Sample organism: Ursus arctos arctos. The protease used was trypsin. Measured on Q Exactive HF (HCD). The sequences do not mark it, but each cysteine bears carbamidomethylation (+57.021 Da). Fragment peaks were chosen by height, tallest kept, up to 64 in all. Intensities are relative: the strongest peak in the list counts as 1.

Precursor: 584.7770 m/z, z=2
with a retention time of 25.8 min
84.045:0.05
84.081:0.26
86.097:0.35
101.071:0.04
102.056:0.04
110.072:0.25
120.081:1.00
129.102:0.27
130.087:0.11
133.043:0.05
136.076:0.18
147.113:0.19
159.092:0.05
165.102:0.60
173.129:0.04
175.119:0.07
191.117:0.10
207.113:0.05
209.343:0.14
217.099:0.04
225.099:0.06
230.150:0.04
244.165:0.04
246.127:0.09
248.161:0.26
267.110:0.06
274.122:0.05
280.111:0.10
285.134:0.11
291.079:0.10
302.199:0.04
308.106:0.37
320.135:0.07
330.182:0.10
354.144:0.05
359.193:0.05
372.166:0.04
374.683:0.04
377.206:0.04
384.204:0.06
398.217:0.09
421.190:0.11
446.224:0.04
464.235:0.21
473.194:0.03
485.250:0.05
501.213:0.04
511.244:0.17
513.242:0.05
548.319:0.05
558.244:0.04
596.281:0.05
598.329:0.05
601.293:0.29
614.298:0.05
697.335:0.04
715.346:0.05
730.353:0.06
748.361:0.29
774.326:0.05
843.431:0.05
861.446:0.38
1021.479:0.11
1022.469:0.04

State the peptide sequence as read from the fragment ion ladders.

A precursor at m/z 584.7770 with charge 2+ means a neutral mass of 1167.539 Da.

y series read C-terminus first; origin at water plus a proton (19.018):
y1 147.113: +128.095 = K
y2 248.161: +101.048 = T
y3 377.206: +129.045 = E
y4 464.235: +87.029 = S
y5 601.293: +137.058 = H
y6 748.361: +147.068 = F
y7 861.446: +113.085 = L/I
y8 1021.479: +160.033 = C(+57.02)
What remains between the final y ion and the whole peptide (MH+)? 147.07 = F

Here is the b series, read from the N-terminus and starting from a proton (1.007):
b2 308.106: +307.099 = a gap that could be C(+57.02) + F
b3 421.190: +113.084 = L/I

The peptide comes out as FCLFHSETK, calculated mass 1167.538 Da. Telling L from I takes more than these masses.

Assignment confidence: high
Fragment matches:
mz,ion
84.045,E-H2O immonium
84.081,K-NH3 immonium
86.097,L/I immonium
102.056,E immonium
110.072,H immonium
120.081,F immonium
129.102,y1-H2O
130.087,y1-NH3
133.043,C(cam) immonium
147.113,y1
225.099,internal HS
230.150,y2-H2O
246.127,internal CL-CO
248.161,y2
274.122,internal CL
280.111,a2
285.134,internal FH
308.106,b2
354.144,internal HSE
359.193,y3-H2O
372.166,internal FHS
374.683,y6²⁺
377.206,y3
398.217,internal LFH
421.190,b3
446.224,y4-H2O
464.235,y4
485.250,internal LFHS
501.213,internal FHSE
511.244,y8²⁺
601.293,y5
730.353,y6-H2O
748.361,y6
843.431,y7-H2O
861.446,y7
1021.479,y8